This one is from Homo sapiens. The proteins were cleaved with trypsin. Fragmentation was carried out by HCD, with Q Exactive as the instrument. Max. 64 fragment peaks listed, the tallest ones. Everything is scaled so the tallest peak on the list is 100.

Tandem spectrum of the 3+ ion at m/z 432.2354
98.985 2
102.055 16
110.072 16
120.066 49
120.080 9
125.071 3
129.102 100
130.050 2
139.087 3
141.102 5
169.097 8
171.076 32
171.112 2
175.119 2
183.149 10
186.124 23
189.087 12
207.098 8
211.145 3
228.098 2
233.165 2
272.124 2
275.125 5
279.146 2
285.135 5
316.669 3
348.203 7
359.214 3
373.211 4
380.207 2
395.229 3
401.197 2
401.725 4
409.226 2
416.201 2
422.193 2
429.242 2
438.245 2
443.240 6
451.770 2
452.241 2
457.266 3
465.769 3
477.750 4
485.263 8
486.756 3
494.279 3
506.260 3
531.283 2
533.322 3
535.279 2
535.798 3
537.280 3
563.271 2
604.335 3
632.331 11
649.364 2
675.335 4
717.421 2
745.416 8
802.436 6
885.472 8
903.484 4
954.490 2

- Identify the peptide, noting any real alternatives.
  * GKPIHHFLGTST, 99%

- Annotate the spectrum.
  y1 120.066, y2 207.098, b2 186.124, b5 533.322, b7++ 409.226, b8++ 465.769, b9++ 494.279, y1-H2O 102.055, y2-H2O 189.087, b2-NH3 169.097, b10-H2O++ 535.798, PIH internal 348.203, HHF internal 422.193, PIHH internal 485.263, IHHF internal 535.279, PIHHF internal 632.331, PIHHFL internal 745.416, imm H 110.072, imm F 120.080